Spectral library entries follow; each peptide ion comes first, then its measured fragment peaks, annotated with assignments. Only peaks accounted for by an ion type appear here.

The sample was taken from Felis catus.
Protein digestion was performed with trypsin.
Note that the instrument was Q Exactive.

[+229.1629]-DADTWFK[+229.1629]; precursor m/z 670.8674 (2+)
picco 120.081: 43 immonium F,
picco 159.092: 14 immonium W,
picco 230.170: 100 cleaved tag,
picco 317.202: 5 a1,
picco 345.197: 17 b1,
picco 376.276: 47 y1,
picco 388.240: 12 a2,
picco 416.233: 5 b2,
picco 523.346: 15 y2,
picco 531.263: 36 b3,
picco 709.423: 6 y3,
picco 790.388: 5 a5,
picco 810.477: 12 y4,
picco 818.385: 10 b5,
picco 996.528: 6 y6
P(correct): 0.99

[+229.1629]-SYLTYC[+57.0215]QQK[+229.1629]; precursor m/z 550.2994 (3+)
picco 101.071: 8 immonium Q,
picco 133.043: 33 immonium C(cam),
picco 136.076: 100 immonium Y,
picco 230.170: 74 cleaved tag,
picco 289.096: 6 int C[+57.0215]Q,
picco 289.207: 4 a1,
picco 317.203: 15 b1,
picco 376.276: 65 y1,
picco 452.272: 6 a2,
picco 480.265: 32 b2,
picco 487.312: 15 y2-NH3,
picco 504.334: 30 y2,
picco 565.353: 6 a3,
picco 593.350: 31 b3,
picco 614.380: 4 y3-H2O,
picco 615.368: 12 y3-NH3,
picco 632.393: 15 y3,
picco 676.388: 29 b4-H2O,
picco 694.397: 38 b4,
picco 775.394: 4 y4-NH3,
picco 792.426: 7 y4,
picco 839.445: 5 b5-H2O
P(correct): 0.99

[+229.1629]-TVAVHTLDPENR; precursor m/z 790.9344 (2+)
picco 110.072: 8 immonium H,
picco 112.088: 6 immonium R-NH3,
picco 158.093: 7 y1-NH3,
picco 175.119: 34 y1,
picco 227.104: 2 int PE,
picco 230.170: 50 cleaved tag,
picco 272.135: 6 y2-NH3,
picco 289.162: 19 y2,
picco 303.224: 8 a1,
picco 331.218: 15 b1,
picco 402.293: 4 a2,
picco 430.285: 8 b2,
picco 467.226: 2 int HTLD,
picco 473.332: 2 a3,
picco 498.232: 8 y4-NH3,
picco 501.325: 23 b3,
picco 515.258: 100 y4,
picco 600.392: 17 b4,
picco 737.448: 6 b5,
picco 981.471: 5 y8,
picco 1048.602: 4 b8-H2O,
picco 1066.609: 27 b8
P(correct): 0.99

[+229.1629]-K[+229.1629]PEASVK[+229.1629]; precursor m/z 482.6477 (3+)
picco 230.170: 100 cleaved tag,
picco 294.218: 14 b1^2,
picco 376.276: 21 y1,
picco 407.267: 9 b3^2,
picco 442.787: 4 b4^2,
picco 475.344: 6 y2,
picco 486.301: 6 b5^2,
picco 559.437: 3 a1,
picco 562.382: 7 y3,
picco 587.431: 8 b1,
picco 633.415: 10 y4,
picco 859.509: 26 y6
P(correct): 0.98